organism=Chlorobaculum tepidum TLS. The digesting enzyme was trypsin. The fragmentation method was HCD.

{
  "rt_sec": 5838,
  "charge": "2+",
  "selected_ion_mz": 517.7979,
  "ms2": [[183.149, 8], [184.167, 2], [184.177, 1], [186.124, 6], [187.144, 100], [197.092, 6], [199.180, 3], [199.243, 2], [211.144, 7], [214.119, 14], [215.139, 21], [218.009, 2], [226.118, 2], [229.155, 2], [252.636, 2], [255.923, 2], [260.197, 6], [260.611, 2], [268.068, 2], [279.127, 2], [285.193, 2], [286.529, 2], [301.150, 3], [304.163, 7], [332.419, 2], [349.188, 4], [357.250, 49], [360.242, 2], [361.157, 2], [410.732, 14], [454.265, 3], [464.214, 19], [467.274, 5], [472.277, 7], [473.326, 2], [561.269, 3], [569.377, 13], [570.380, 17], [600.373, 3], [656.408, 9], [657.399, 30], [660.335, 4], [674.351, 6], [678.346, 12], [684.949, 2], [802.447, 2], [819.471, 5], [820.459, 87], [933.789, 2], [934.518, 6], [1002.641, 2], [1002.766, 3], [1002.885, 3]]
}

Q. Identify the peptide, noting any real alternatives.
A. TLYGKDPLK (confidence 0.99)

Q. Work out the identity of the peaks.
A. 183.149 (PL-CO internal), 186.124 (GK internal), 187.144 (a2), 211.144 (PL internal), 215.139 (b2), 260.197 (y2), 301.150 (GKD internal), 349.188 (YGK internal), 357.250 (y3), 410.732 (y7++), 454.265 (y4-H2O), 464.214 (YGKD internal), 467.274 (y8++), 472.277 (y4), 600.373 (y5), 657.399 (y6), 660.335 (b6-H2O), 678.346 (b6), 802.447 (y7-H2O), 820.459 (y7)